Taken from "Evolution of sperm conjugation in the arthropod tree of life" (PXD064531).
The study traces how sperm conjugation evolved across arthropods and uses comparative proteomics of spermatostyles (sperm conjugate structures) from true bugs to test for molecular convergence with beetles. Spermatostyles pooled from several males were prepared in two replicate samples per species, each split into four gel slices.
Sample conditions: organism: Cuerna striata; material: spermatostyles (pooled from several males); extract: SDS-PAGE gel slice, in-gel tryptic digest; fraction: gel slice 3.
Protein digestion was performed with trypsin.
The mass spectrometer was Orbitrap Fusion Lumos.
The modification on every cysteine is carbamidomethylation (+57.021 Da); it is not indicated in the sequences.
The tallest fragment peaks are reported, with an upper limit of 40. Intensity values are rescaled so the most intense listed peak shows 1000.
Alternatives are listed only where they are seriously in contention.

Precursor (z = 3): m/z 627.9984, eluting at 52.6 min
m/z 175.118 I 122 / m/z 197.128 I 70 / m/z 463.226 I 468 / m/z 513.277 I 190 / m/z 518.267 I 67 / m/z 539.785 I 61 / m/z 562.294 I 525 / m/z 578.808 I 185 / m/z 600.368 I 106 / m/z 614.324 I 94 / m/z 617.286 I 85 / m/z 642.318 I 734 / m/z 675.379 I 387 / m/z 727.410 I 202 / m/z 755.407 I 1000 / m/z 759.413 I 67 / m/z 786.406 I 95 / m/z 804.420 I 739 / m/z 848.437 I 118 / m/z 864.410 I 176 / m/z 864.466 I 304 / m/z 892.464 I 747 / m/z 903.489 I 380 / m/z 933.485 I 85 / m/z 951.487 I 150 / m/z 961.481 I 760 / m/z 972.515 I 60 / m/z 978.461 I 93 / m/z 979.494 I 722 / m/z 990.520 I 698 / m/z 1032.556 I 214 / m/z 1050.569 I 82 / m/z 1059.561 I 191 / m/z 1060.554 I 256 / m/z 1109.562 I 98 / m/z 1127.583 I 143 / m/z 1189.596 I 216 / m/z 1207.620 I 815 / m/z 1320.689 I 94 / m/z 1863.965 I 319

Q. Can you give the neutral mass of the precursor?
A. From (m/z − 1.00728) × 3 we get 1880.973 Da.

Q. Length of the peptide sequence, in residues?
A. Length: 17 residues.

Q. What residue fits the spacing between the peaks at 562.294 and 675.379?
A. gap=113.085; residue=leucine or isoleucine (L/I); residue mass=113.084

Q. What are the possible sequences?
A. LRQDEIHSVEIVGGSSR
Conf.: very high, 99%

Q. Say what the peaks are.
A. [(755.407, "b6"), (961.481, "b8-H2O"), (892.464, "b7"), (804.420, "y8"), (642.318, "b5"), (979.494, "b8"), (990.520, "y10"), (562.294, "y6"), (463.226, "y5"), (675.379, "y7"), (903.489, "y9"), (864.466, "a7"), (1060.554, "b9-H2O"), (1189.596, "b10-H2O"), (727.410, "a6"), (513.277, "b4"), (1127.583, "y11"), (175.118, "y1"), (1109.562, "y11-H2O"), (786.406, "y8-H2O"), (614.324, "a5"), (1320.689, "b11"), (539.785, "b9++"), (972.515, "y10-H2O")]

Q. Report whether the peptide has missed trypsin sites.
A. Missed cleavages: 1; C-terminal to R2.

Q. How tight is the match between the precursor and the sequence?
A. Theoretical m/z 627.9974; mass error +1.6 ppm.